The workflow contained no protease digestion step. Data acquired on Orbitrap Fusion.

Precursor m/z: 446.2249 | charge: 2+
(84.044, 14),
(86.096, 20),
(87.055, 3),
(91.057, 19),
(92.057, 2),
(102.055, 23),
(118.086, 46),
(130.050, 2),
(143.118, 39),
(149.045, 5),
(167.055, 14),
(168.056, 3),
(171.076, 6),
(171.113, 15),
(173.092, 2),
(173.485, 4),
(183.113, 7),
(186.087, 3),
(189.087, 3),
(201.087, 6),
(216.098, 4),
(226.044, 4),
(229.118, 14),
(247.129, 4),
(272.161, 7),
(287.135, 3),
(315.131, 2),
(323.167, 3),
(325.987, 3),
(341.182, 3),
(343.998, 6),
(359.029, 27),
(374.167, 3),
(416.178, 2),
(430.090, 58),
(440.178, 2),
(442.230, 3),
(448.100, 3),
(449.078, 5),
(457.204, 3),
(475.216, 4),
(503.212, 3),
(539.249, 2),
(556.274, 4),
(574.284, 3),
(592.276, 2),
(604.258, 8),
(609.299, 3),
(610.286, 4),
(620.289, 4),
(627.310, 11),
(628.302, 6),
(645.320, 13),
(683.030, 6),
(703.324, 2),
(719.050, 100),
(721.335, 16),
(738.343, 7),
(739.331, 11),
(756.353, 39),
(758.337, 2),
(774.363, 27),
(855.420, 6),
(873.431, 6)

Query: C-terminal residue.
Valine (V)

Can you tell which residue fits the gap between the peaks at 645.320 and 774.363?
Gap of 129.043 observed, consistent with residue mass 129.043 for glutamate (E).

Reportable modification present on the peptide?
Modifications to report: none.

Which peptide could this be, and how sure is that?
GLTSTNAEV
Reliability: confident

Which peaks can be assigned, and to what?
| m/z | ion |
|---|---|
| 118.086 | y1 |
| 143.118 | a2 |
| 756.353 | b8-H2O |
| 774.363 | b8 |
| 102.055 | imm. E |
| 86.096 | imm. L/I |
| 721.335 | y7 |
| 171.113 | b2 |
| 229.118 | y2-H2O |
| 84.044 | imm. E-H2O |
| 645.320 | b7 |
| 627.310 | b7-H2O |
| 272.161 | b3 |
| 171.076 | internal-TS-H2O |
| 201.087 | internal-AE |
| 556.274 | b6-H2O |
| 247.129 | y2 |
| 216.098 | internal-TN |
| 620.289 | y6 |
| 186.087 | internal-NA |
| 374.167 | internal-STNA |
| 442.230 | b5-H2O |
| 287.135 | internal-TNA |
| 189.087 | internal-TS |
| 341.182 | b4-H2O |
| 87.055 | imm. N |
| 574.284 | b6 |
| 315.131 | internal-NAE |
| 703.324 | y7-H2O |
| 416.178 | internal-TNAE |
| 173.092 | internal-AE-CO |

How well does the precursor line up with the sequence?
m/z calculated: 446.2245. Resulting error: +0.8 ppm.

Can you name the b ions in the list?
b2, b3, b6, b7 and b8.